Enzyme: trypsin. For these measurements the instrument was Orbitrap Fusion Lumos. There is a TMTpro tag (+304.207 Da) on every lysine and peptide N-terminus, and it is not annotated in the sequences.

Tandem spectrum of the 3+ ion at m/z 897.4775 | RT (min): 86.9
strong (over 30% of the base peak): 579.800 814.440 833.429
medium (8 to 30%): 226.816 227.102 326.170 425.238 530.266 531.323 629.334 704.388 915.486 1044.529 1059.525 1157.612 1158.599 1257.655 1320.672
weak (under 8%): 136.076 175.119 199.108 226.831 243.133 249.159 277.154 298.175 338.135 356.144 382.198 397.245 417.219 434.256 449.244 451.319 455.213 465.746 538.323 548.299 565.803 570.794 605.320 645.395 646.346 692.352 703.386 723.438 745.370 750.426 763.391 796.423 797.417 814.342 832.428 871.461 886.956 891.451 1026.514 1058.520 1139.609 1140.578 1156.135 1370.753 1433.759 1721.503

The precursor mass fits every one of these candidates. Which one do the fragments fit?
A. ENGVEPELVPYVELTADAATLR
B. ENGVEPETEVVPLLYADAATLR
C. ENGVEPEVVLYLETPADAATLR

The answer is C, ENGVEPEVVLYLETPADAATLR.

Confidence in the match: 99%
Annotation:
- 833.429: b5+
- 814.440: y8+
- 1044.529: y10+
- 1059.525: b7+
- 915.486: y9+
- 1158.599: b8+
- 227.102: internal EP
- 704.388: b4+
- 1157.612: y11+
- 531.323: y5+
- 326.170: internal VEP
- 1320.672: y12+
- 1257.655: b9+
- 425.238: internal PEVV
- 1026.514: y10-H2O+
- 1433.759: y13+
- 605.320: b3+
- 1370.753: b10+
- 199.108: internal TP
- 136.076: imm. Y
- 249.159: internal LY-CO
- 175.119: y1+
- 570.794: y11-NH3++
- 356.144: internal EPE
- 1139.609: y11-H2O+
- 455.213: internal VEPE
- 538.323: internal PEVVL
- 797.417: y8-NH3+
- 548.299: b2+
- 338.135: internal EPE-H2O
- 277.154: internal LY
- 1140.578: b8-H2O+
- 243.133: internal LE
- 796.423: y8-H2O+
- 646.346: y6+
- 434.256: b1+
- 449.244: y9-H2O++